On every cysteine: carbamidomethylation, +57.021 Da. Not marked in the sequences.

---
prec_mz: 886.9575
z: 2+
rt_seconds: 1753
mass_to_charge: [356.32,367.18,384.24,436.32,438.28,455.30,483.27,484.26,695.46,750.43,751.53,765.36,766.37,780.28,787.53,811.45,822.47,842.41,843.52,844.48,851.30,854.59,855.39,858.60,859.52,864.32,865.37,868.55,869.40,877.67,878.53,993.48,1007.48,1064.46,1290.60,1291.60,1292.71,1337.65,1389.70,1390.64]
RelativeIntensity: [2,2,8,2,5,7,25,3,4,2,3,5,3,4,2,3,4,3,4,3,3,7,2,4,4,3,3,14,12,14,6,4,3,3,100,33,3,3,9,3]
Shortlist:
#1 GAAALVPEAQDSQVTSTK (confidence 0.99)
PTMs: none
Calculated mass: 1771.8952 Da
Precursor error: +3.0 ppm
Bond coverage: 9 of 17
Order taken from the database: A4-L5, P7-E8, S12-V14, T15-K18
Fragment annotation: 436.32 (y_4), 750.43 (y_7), 865.37 (y_8), 993.48 (y_9), 1064.46 (y_10), 1290.60 (y_12), 1389.70 (y_13), 695.46 (y_13++), 787.53 (y_15++), 858.60 (y_17++), 384.24 (b_5), 483.27 (b_6), 780.28 (b_9), 1337.65 (b_14), 367.18 (b_5-NH3), 356.32 (a_5), 455.30 (a_6), 877.67 (precursor-H2O++), 484.26 (b_6 isotope), 1291.60 (y_12 isotope), 1390.64 (y_13 isotope)

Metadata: Recorded for this sample: run type: standard; material: synthetic tryptic peptide pool. Fragmentation: CID; instrument: Orbitrap Fusion ETD. Expect fragment mass errors of up to 0.5 m/z. The sample consists of synthetic peptides.